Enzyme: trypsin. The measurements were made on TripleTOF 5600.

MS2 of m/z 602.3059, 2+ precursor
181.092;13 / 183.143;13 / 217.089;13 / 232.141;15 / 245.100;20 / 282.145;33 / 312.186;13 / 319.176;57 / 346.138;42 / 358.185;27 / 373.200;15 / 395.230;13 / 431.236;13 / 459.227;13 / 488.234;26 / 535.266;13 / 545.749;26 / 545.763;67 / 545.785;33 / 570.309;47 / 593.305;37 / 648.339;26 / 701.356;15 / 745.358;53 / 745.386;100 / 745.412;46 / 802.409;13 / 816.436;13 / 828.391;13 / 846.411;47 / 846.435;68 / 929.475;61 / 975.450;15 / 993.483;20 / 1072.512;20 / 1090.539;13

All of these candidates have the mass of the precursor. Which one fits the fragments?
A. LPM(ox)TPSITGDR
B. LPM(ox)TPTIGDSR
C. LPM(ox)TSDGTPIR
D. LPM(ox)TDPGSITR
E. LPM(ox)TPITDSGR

The answer is E. Matched ions (b and y): 9 for A, 9 for B, 8 for C, 8 for D and 11 for E.

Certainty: firm, 99%
Ions assigned: 232.14 y2 | 245.10 int PM(ox) | 319.18 y3 | 358.19 b3 | 373.20 y7^2+ | 395.23 b4-CH4SO | 431.24 a4 | 459.23 b4 | 488.23 y9-H2O^2+ | 545.76 y10^2+ | 570.31 precursor-CH4SO^2+ | 593.31 precursor-H2O^2+ | 648.34 y6 | 745.39 y7 | 846.44 y8 | 929.48 y9-CH4SO | 975.45 y9-H2O | 993.48 y9 | 1072.51 y10-H2O | 1090.54 y10